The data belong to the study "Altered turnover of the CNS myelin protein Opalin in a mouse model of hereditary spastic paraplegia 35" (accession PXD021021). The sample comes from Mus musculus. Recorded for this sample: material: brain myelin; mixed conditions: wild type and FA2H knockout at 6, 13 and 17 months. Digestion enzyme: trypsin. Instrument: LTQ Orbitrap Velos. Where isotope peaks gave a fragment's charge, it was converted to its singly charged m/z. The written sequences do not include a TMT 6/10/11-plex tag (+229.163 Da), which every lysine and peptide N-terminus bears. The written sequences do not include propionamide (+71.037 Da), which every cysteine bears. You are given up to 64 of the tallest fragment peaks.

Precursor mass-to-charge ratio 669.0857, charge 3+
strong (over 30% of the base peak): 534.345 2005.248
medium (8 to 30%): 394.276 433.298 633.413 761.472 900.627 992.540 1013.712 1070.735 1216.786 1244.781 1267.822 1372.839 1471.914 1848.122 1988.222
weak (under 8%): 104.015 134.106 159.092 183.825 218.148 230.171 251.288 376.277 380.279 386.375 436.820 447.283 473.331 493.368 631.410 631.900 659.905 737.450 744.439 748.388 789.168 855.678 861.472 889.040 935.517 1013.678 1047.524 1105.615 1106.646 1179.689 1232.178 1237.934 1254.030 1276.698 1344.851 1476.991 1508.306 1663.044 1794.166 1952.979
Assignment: KSLLIGCQVTGK, probability 0.99
Elemental formula: C81[13C]12H164N19[15N]3O23S
Calculated monoisotopic mass: 2004.2374 Da
Backbone bonds with an ion: 9 of 11
Measured neutral mass: 2004.235 Da
Order taken from the database: K1-L3
Assignments: 2005.25: precursor, 534.35: y_3, 1372.84: b_8, 900.63: b_4, 433.30: y_2, 992.54: y_7, 633.41: y_4, 1013.71: b_5, 1216.79: a_7, 394.28: b_3++, 1471.91: b_9, 1244.78: b_7, 1070.74: b_6, 761.47: y_5, 230.17: cleaved tag, 1344.85: a_8, 935.52: y_6, 1105.62: y_8, 744.44: y_5-NH3, 376.28: y_1